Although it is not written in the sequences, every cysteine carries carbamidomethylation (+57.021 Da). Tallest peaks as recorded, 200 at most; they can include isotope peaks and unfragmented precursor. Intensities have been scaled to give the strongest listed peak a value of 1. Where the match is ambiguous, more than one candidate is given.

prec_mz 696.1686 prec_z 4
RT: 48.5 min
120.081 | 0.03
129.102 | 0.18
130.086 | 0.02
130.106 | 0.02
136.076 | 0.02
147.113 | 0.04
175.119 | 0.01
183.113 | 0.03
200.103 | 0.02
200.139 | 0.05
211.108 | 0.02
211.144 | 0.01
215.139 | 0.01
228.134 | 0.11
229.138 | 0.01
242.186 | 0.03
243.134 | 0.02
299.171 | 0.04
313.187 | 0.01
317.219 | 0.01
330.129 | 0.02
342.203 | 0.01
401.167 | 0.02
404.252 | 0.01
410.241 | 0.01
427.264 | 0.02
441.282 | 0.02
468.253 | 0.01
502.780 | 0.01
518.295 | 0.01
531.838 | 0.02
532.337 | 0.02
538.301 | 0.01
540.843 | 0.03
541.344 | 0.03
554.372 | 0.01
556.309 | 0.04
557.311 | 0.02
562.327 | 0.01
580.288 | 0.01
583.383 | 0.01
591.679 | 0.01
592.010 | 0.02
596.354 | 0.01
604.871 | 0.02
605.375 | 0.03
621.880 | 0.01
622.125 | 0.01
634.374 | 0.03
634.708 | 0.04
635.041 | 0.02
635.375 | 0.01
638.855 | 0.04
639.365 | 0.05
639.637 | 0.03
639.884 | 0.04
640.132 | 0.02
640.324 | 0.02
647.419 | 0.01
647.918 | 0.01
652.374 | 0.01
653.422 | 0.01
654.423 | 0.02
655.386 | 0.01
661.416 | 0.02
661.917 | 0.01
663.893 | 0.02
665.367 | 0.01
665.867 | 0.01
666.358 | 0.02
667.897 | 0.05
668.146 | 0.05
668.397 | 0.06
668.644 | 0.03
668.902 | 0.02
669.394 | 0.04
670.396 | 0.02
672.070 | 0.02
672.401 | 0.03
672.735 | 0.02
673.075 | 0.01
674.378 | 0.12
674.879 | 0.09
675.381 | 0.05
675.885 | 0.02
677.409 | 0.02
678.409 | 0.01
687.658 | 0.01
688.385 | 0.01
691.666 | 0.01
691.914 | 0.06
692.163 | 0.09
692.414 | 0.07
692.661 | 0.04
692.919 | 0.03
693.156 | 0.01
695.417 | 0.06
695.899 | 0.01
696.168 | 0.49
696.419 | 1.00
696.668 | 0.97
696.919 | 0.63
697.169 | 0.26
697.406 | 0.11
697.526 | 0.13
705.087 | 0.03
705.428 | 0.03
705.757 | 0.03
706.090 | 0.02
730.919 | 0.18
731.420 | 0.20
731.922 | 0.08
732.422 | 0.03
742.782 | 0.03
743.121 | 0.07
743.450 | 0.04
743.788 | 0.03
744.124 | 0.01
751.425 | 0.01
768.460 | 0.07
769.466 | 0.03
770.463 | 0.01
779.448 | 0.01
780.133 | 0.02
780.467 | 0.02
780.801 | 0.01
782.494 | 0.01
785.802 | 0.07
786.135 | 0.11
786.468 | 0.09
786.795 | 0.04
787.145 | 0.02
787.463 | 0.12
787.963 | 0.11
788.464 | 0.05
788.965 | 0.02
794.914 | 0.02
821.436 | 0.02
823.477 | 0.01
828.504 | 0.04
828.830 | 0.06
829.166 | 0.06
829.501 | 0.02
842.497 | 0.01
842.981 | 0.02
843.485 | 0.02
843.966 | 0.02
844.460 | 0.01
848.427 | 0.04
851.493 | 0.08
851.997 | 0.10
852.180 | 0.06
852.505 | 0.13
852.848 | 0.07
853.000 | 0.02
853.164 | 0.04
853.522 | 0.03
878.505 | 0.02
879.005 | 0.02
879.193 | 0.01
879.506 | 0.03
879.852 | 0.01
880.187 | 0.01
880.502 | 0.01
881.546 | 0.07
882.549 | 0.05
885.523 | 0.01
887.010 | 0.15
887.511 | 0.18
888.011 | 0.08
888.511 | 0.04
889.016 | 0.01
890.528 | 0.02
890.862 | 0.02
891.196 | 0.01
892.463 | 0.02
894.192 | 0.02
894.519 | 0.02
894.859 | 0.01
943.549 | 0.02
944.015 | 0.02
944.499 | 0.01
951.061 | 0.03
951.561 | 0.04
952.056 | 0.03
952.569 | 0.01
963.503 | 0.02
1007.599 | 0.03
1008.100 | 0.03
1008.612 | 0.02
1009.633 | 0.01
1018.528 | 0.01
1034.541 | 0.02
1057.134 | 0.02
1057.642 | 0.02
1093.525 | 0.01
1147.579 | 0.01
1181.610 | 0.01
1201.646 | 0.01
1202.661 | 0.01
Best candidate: LNAKEIVLKAQILAGGRGKGVFNSGLK
Confidence: 0.99
Modifications: none; Elemental formula: C125H217N37O34; Intensity explained: 78%; Backbone bonds with an ion: 19 of 26; Taxon: Homo sapiens; Precursor neutral mass: 2780.645 Da; Stretches of unproven order: G15-V21, G25-L26
Assignments: 120.08: imm. F, 129.10: y1-18, 130.09: y1-17, 130.11: y1-18 isotope, 147.11: y1, 200.10: internal AQ, 200.14: a2, 211.11: b2-17, 215.14: internal EI-28, 228.13: b2, 229.14: b2 isotope, 242.19: y2-18, 243.13: internal EI, 299.17: b3, 313.19: internal AQI, 317.22: y3, 342.20: internal EIV, 404.25: y4, 410.24: b4-17, 427.26: b4, 441.28: internal LKAQ, 518.30: y5, 531.84: b10-18^2, 532.34: b10-18^2 isotope, 538.30: b5-18, 540.84: b10^2, 541.34: b10^2 isotope, 556.31: b5, 557.31: b5 isotope, 591.68: y18^3, 592.01: y18^3 isotope, 596.35: b11-17^2, 604.87: b11^2, 605.38: b11^2 isotope, 634.37: y19^3, 634.71: y19^3 isotope, 635.04: y19^3 2nd isotope, 635.38: y19^3 3rd isotope, 638.86: y13^2, 661.42: b12^2, 661.92: b12^2 isotope, 665.37: y6, 667.90: y26^4, 668.15: y26^4 isotope, 668.40: y26^4 2nd isotope, 668.64: y26^4 3rd isotope, 672.07: y20^3, 672.40: y20^3 isotope, 672.74: y20^3 2nd isotope, 673.08: y20^3 3rd isotope, 674.38: y14^2, 674.88: y14^2 isotope, 675.38: y14^2 2nd isotope, 675.89: y14^2 3rd isotope, 691.67: precursor-18^4, 691.91: precursor-17^4, 692.16: precursor-17^4 isotope, 692.41: precursor-17^4 2nd isotope, 692.66: precursor-17^4 3rd isotope, 696.17: precursor^4, 696.42: precursor^4 isotope, 696.67: precursor^4 2nd isotope, 696.92: precursor^4 3rd isotope, 705.09: y21^3, 730.92: y15^2, 731.42: y15^2 isotope, 731.92: y15^2 2nd isotope, 732.42: y15^2 3rd isotope, 742.78: y22^3, 743.12: y22^3 isotope, 743.45: y22^3 2nd isotope, 743.79: y22^3 3rd isotope, 768.46: b7, 769.47: b7 isotope, 770.46: b7 2nd isotope, 785.80: y23^3, 786.14: y23^3 isotope, 786.47: y23^3 2nd isotope, 787.46: y16^2, 787.96: y16^2 isotope, 788.46: y16^2 2nd isotope, 788.97: y16^2 3rd isotope, 828.50: y24^3, 842.98: y17-17^2, 843.49: y17-17^2 isotope, 851.49: y17^2, 852.00: y17^2 isotope, 852.18: y25^3, 852.51: y17^2 2nd isotope, 853.00: y17^2 3rd isotope, 878.51: y18-17^2, 879.01: y18-17^2 isotope, 879.19: b26^3, 879.51: y18-17^2 2nd isotope, 881.55: b8, 882.55: b8 isotope, 887.01: y18^2, 887.51: y18^2 isotope, 888.01: y18^2 2nd isotope, 888.51: y18^2 3rd isotope, 951.06: y19^2, 951.56: y19^2 isotope, 952.06: y19^2 2nd isotope, 1007.60: y20^2, 1008.10: y20^2 isotope, 1009.63: b9, 1057.13: y21^2, 1057.64: y21^2 isotope

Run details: The origin of the sample is Homo sapiens. Digestion protease: trypsin. Peptides were fragmented with HCD.